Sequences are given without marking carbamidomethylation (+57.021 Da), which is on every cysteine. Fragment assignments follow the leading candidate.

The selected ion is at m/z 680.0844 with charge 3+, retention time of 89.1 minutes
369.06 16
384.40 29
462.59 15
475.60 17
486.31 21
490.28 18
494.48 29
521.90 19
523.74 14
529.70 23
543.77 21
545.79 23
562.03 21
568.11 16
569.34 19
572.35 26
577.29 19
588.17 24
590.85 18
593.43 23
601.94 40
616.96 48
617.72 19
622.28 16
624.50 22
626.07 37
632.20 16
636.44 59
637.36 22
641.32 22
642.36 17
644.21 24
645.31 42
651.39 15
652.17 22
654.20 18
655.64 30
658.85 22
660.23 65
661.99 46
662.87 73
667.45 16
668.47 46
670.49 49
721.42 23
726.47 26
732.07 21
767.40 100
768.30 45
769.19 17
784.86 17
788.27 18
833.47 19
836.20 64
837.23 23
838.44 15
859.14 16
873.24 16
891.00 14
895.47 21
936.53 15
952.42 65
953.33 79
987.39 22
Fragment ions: 486.31 -> y4; 490.28 -> b4; 543.77 -> b12++; 562.03 -> y11++; 626.07 -> y13++; 636.44 -> b14++; 660.23 -> b6; 670.49 -> y6; 767.40 -> y7; 768.30 -> y7 iso1; 788.27 -> b8; 833.47 -> b18++; 895.47 -> y8; 952.42 -> y9
Peptide matches:
1) YKVVVAGAAGGIGQPLALLLK [confident]
Modified residues: none | Calculated monoisotopic mass: 2037.2350 Da | Explained intensity: 31% | Observed mass: 2037.231 Da

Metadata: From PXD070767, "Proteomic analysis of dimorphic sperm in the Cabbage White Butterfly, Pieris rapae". Species: Pieris rapae rapae. Sample conditions: health: wild-caught adult male. Protein cleavage by trypsin. The instrument in this experiment was Orbitrap Fusion Lumos; ions were fragmented by CID. Expect fragment mass errors of up to 0.5 m/z.